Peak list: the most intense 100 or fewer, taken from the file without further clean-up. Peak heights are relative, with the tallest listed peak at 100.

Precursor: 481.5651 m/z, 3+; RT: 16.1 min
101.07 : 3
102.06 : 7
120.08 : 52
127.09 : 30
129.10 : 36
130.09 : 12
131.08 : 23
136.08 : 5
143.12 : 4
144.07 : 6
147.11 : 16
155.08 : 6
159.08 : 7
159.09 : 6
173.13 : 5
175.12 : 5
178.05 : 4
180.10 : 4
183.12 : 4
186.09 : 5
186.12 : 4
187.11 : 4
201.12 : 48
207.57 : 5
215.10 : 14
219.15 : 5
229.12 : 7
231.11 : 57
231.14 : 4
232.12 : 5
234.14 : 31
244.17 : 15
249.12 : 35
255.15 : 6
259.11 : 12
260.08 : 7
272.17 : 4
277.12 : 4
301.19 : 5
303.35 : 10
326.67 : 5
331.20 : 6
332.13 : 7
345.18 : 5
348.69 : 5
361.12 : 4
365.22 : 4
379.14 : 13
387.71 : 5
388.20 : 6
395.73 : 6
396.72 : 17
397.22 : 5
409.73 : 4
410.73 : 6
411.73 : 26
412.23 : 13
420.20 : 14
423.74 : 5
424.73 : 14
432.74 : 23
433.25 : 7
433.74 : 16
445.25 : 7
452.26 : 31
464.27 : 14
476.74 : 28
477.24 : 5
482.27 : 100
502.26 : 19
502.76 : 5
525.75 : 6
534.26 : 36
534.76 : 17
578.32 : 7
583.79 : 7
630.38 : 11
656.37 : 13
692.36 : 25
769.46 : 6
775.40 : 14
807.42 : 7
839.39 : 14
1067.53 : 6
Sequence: EFVDLM[Oxidation]NSKESK
Estimated confidence: 0.99
Could also be: -
Modified residues: oxidation on M6
Formula: C61H99N15O23S
Cleavages seen: 8 of 11
Protein match: Gamma-butyrobetaine dioxygenase (BBOX1, O75936)
Protein positions: 316-327
Taxon: Homo sapiens
Precursor neutral mass: 1441.673 Da
Peak annotations: 147.11 y1, 234.14 y2, 578.32 y5, 692.36 y6, 839.39 y7, 420.20 y7^2, 476.74 y8^2, 534.26 y9^2, 583.79 y10^2, 277.12 b2, 129.10 y1-18, 130.09 y1-17, 345.18 y3-18, 775.40 y7-64, 388.20 y7-64^2, 502.26 y9-64^2, 525.75 y9-17^2, 259.11 b2-18, 102.06 a1, 249.12 a2, 120.08 imm F, 477.24 y8^2 13C, 502.76 y9-64^2 13C, 534.76 y9^2 13C

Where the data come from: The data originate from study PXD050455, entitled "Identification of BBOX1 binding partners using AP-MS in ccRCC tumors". Derived from Homo sapiens. Experimental condition: material: cell-derived xenograft tumor; extract: HA-agarose immunoprecipitate, tryptic digest. Protein cleavage by trypsin. Acquisition: HCD on Q Exactive HF.